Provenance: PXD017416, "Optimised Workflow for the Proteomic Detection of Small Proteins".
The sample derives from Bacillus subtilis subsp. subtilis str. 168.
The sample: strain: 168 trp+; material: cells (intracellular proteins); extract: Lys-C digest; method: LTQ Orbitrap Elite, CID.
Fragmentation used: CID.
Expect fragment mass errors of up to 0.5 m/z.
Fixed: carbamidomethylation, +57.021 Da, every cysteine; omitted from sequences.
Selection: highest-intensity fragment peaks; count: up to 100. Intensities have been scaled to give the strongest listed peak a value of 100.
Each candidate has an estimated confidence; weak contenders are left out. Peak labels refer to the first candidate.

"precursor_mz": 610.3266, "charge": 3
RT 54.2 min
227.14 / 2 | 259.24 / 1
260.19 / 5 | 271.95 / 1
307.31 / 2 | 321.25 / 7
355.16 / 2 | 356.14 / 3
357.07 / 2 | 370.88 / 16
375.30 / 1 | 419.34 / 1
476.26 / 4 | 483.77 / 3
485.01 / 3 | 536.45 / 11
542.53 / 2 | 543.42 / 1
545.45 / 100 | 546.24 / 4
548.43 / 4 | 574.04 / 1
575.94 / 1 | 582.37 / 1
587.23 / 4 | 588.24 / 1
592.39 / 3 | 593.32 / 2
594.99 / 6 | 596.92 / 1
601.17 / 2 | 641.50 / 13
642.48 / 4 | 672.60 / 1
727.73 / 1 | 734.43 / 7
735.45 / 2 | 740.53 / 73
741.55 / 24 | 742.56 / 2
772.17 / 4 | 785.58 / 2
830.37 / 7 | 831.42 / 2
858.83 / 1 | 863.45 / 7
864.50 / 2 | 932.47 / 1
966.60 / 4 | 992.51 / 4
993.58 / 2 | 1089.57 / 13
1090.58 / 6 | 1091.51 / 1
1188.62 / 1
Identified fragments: 260.19 [y2+], 476.26 [y4+], 734.43 [y6+], 863.45 [y7+], 992.51 [y8+], 1089.57 [y9+], 545.45 [y9++], 1188.62 [y10+], 594.99 [y10++], 772.17 [y13++], 641.50 [b5+], 321.25 [b5++], 740.53 [b6+], 370.88 [b6++], 966.60 [b8+], 483.77 [b8++], 548.43 [b9++], 785.58 [b13++], 536.45 [y9-H2O++], 642.48 [b5+ iso1], 735.45 [y6+ iso1], 741.55 [b6+ iso1], 864.50 [y7+ iso1], 993.58 [y8+ iso1], 1090.58 [y9+ iso1]
Shortlist: {"(+26.02)-IFRVVVPEEEETDIK": "80%"}